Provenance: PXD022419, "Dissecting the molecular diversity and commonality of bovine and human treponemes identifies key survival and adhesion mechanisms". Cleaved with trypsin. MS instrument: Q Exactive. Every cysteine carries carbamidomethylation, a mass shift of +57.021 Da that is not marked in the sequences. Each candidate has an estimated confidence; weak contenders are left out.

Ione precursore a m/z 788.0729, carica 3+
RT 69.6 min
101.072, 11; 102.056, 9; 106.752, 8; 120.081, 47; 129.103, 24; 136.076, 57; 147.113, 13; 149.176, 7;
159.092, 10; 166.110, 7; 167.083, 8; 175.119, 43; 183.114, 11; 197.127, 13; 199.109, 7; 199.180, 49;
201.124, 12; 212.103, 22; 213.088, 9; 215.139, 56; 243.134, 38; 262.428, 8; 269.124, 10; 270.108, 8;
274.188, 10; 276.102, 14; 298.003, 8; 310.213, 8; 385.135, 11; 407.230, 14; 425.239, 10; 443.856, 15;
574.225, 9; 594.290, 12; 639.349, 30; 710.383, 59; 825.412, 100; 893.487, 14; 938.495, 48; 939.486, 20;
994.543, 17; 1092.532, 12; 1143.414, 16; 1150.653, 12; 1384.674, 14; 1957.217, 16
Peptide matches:
#1 ELISIM[+15.9949]QPDGPNLLDATTYVR (90%)
Modifications: oxidation on M6 | Elemental formula: C103H168N26O35S | Precursor mass error: +3.5 ppm | Intensity explained: 59% | Bonds covered: 7 of 20 | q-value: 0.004 | Order taken from the database: E1-L2, I3-L13, T17-Y19
Peak assignments: 825.41 is y7; 710.38 is y6; 136.08 is imm. Y; 215.14 is a2; 938.50 is y8; 175.12 is y1; 243.13 is b2; 639.35 is y5; 212.10 is int(PN); 276.10 is int(M[+15.9949]Q); 201.12 is int(IS); 594.29 is int(PDGPNL); 101.07 is imm. Q; 183.11 is int(IS-H2O); 269.12 is int(GPN); 425.24 is b4-H2O; 274.19 is y2; 213.09 is int(PD); 102.06 is a1; 270.11 is int(PDG)